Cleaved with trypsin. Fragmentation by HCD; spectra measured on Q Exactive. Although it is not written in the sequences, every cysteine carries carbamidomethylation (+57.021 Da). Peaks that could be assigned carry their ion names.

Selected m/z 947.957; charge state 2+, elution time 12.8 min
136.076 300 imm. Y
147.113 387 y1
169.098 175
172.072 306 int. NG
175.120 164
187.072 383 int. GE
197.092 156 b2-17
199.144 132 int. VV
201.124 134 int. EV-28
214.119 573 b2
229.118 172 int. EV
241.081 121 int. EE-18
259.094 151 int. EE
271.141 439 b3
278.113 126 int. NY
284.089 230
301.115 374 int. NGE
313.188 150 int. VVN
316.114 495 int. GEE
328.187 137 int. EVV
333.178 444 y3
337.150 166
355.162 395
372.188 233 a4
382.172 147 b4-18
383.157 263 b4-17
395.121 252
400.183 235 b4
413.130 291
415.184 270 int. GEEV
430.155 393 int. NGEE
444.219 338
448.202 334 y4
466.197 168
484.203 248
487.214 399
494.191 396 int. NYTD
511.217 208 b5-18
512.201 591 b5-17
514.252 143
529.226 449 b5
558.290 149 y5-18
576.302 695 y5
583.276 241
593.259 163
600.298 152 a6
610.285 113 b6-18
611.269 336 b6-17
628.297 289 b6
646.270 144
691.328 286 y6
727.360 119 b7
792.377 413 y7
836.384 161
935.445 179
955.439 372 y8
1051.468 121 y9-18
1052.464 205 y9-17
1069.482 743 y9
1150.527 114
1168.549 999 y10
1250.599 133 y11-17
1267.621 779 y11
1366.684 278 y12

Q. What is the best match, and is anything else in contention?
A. VNGEEVVVNYTDKDGEK
P(correct): 99%